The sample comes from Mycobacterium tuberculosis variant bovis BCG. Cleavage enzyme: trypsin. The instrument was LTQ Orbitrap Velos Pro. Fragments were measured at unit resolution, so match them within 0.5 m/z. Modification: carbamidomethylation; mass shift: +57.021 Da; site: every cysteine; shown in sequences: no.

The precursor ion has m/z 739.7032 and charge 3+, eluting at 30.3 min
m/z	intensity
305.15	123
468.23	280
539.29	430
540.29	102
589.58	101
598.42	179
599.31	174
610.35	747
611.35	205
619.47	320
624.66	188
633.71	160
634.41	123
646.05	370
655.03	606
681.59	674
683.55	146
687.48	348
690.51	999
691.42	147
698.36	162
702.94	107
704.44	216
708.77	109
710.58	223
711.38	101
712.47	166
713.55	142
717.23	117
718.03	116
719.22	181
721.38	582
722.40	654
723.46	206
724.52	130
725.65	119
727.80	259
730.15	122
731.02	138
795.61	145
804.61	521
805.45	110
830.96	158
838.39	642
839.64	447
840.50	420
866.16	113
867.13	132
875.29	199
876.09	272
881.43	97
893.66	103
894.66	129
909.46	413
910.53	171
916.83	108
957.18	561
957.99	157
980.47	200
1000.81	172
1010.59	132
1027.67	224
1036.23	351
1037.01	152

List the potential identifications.
LGTLTNATHADAAAAVEAAM[+31.9898]SAK
Probability correct: 0.90

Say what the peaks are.
b15^2 690.51
y6 610.35
y8 838.39
b14^2 or y14^2 655.03
b20^2 957.18
b17^2 804.61
y5 539.29
y9 or b9 909.46
b22^2 1036.23
y13^2 or b13^2 619.47
y4 468.23
y6 M+1 611.35
y10 980.47
b21^2 1000.81
b18-18^2 830.96
b17-18^2 795.61
b16-18^2 731.02
y3 305.15
y5 M+1 540.29

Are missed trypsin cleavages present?
None present.

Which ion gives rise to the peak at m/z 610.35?
Peak at m/z 610.35, assigned y6: the last 6 residues (AAMSAK), charge 1+.